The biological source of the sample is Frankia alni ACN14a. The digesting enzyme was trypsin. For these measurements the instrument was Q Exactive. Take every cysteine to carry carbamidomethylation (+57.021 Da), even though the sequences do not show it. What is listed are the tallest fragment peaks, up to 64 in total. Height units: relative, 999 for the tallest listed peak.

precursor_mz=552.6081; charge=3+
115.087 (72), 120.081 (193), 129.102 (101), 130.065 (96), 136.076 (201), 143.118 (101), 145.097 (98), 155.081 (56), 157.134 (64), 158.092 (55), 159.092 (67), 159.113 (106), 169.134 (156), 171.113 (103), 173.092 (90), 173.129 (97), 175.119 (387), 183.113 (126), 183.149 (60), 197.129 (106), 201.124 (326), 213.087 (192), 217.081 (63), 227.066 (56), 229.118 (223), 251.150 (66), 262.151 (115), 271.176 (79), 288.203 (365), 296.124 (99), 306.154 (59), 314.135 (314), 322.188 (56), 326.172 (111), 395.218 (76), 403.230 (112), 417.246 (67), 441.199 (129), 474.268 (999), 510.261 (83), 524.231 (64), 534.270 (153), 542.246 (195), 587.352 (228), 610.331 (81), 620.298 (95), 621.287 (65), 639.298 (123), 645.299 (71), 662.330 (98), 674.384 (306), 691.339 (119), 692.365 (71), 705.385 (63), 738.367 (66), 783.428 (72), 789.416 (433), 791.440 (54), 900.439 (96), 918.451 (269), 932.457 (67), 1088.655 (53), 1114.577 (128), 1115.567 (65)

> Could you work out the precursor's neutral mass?
By the relation M = (m/z − 1.00728) × 3, M is 1654.802 Da.

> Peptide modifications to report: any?
None.

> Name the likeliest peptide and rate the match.
1. IDPDTPVEDSLGELR [almost certain]

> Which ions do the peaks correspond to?
175.119 y(1), 288.203 y(2), 417.246 y(3), 474.268 y(4), 587.352 y(5), 674.384 y(6), 789.416 y(7), 918.451 y(8), 1114.577 y(10), 229.118 b(2), 326.172 b(3), 441.199 b(4), 542.246 b(5), 639.298 b(6), 738.367 b(7), 158.092 y(1)-NH3, 271.176 y(2)-NH3, 900.439 y(8)-H2O, 524.231 b(5)-H2O, 621.287 b(6)-H2O, 201.124 a(2), 143.118 int. LG-CO, 169.134 int. PV-CO, 171.113 int. LG, 197.129 int. PV, 213.087 int. DP, 217.081 int. DT, 296.124 int. PDT-H2O, 314.135 int. PDT

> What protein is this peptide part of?
Oxidoreductase, NAD(P)-binding domain (FRAAL1839, Q0RPP1), residues 147 to 161.

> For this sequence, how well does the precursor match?
The calculated m/z comes out at 552.6089, for an error of -1.5 ppm.